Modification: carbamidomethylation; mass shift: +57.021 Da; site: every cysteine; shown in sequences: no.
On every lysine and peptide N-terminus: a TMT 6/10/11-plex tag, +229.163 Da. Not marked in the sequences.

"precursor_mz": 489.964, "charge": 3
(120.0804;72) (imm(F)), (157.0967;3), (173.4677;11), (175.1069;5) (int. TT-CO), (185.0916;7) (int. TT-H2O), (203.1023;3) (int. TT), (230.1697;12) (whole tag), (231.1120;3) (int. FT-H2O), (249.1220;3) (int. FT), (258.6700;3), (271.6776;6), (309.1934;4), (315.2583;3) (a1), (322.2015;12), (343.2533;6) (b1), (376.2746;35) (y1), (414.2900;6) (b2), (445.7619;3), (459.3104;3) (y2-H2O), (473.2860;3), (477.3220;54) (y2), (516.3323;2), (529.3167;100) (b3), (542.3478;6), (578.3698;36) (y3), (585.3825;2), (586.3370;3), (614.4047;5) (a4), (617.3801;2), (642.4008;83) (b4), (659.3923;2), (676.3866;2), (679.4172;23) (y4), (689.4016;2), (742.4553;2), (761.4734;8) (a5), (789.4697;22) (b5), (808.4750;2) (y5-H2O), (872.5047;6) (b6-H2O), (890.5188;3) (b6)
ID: LADLFTTTK 99%
Monoisotopic mass: 1466.8750 Da; Bonds covered: 8 of 8; Species: Chaetomium thermophilum; Residues whose order the peaks leave open: none

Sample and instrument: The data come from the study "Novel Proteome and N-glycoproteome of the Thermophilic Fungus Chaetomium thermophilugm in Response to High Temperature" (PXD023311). The specimen is from Thermochaetoides thermophila. Experimental condition: strain: CGMCC 3.17990; material: mycelium; medium: CCM medium; time: 3 days growth; temperature: 30, 50 and 55 °C mixed in one TMT set; fraction: 2. The protease used was trypsin. MS2 spectra: HCD, acquired on Q Exactive Plus.